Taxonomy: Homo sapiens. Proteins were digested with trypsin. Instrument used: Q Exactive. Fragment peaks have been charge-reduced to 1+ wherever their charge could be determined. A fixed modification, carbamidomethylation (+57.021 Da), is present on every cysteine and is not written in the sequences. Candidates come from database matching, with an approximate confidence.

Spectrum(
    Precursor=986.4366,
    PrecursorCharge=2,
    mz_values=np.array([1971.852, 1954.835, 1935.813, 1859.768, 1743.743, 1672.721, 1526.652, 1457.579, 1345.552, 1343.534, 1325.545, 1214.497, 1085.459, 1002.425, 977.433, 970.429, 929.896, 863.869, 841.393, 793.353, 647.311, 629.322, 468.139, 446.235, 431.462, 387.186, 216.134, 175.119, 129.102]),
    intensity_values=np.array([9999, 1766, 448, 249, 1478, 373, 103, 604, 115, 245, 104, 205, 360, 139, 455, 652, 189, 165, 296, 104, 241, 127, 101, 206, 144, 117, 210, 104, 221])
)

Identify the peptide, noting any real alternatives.
* IDASKNEEDEGHSNSSPR (99%)

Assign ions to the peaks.
175.12 -> y1 | 387.19 -> b4 | 446.24 -> y4 | 629.32 -> b6 | 647.31 -> y6 | 793.35 -> y14++ | 841.39 -> y8 | 863.87 -> y16-NH3++ | 929.90 -> y17++ | 970.43 -> y9 | 977.43 -> precursor-H2O++ | 1002.43 -> b9 | 1085.46 -> y10 | 1214.50 -> y11 | 1325.55 -> b12 | 1343.53 -> y12 | 1457.58 -> y13 | 1526.65 -> b14 | 1672.72 -> y15 | 1743.74 -> y16 | 1971.85 -> precursor

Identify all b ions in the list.
b4, b6, b9, b12 and b14.